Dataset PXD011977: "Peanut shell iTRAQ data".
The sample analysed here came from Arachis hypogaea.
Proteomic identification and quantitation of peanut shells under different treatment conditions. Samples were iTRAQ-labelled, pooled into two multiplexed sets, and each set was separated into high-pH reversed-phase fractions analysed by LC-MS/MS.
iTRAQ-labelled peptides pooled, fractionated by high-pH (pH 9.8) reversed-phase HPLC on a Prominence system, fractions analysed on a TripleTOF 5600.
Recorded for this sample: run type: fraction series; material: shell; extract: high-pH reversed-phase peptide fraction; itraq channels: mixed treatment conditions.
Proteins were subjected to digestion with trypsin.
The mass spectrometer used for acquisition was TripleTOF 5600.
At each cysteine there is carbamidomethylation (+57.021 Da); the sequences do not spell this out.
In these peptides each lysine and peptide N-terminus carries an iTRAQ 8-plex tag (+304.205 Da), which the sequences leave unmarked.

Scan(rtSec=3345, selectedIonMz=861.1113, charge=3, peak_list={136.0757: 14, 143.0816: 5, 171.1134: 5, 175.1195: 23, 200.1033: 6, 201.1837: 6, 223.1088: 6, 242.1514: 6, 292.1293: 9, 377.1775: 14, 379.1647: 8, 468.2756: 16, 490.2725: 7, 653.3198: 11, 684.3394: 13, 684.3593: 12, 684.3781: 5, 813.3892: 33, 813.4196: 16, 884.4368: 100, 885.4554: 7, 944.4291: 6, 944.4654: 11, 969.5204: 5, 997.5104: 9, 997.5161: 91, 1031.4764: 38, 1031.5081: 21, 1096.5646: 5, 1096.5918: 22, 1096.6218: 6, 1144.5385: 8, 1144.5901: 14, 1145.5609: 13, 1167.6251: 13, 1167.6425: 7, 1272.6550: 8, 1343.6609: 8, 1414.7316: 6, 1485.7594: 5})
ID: YTDEALVAAAQLSYQYISDR (high)
PTMs: only the fixed ones; Chemical formula: C108[13C]7H177N28[15N]O38; Mass error: +4.1 ppm; Intensity explained: 73%; Bond coverage: 13 of 19; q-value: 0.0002; Neutral mass: 2580.312 Da; Order not fixed by the main ion series: T2-D3, A10-L12, Y14-Q15, Y16-I17, S18-D19
Peak annotations:
- b5, 884.44
- b6, 997.52
- y8, 1031.48
- b4, 813.39
- y1, 175.12
- b7, 1096.59
- b1, 468.28
- y3, 377.18
- Y immonium, 136.08
- b8, 1167.63
- b3, 684.36
- y5, 653.32
- internal-YQ, 292.13
- internal-SYQ, 379.16
- y11, 1343.66
- internal-AQ, 200.10
- internal-QL, 242.15
- y7, 944.43
- internal-AA, 143.08
- y13, 1485.76
- a6, 969.52
- internal-VA, 171.11